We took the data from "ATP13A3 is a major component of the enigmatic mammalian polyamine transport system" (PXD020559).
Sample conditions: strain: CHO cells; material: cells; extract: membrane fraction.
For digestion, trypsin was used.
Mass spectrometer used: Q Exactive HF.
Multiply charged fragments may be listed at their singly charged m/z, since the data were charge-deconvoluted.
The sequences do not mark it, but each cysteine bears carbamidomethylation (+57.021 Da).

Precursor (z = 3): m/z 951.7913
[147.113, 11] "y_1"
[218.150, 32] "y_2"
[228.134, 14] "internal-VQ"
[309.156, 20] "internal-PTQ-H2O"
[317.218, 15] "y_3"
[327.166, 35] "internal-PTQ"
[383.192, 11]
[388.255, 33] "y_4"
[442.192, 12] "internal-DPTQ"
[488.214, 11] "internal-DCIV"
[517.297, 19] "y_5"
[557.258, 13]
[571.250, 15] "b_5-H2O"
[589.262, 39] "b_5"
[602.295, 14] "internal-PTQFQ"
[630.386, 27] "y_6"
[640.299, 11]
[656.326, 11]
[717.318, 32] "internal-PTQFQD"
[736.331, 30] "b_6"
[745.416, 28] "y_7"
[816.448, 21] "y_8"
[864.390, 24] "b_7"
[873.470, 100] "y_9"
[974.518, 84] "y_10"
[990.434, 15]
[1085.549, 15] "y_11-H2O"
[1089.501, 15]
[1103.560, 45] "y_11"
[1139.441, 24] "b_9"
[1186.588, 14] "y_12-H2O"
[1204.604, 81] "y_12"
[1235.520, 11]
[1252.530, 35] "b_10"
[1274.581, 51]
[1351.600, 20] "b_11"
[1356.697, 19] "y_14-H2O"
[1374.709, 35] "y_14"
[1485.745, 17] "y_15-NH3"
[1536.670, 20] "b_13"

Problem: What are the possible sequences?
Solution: FDPTQFQDCIVQGLTETGADLEAVAK
Probability: 0.99
Also possible: none close

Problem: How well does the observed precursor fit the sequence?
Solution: Theory gives m/z 951.7919; the error is then -0.6 ppm.

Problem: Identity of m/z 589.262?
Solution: m/z 589.262 is labelled b_5, which refers to the first 5 residues (FDPTQ), charge 1+.

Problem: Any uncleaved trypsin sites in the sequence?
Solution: Missed sites: 0.

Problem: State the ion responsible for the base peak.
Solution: m/z 873.470 is y_9: the last 9 residues (GADLEAVAK), charge 1+.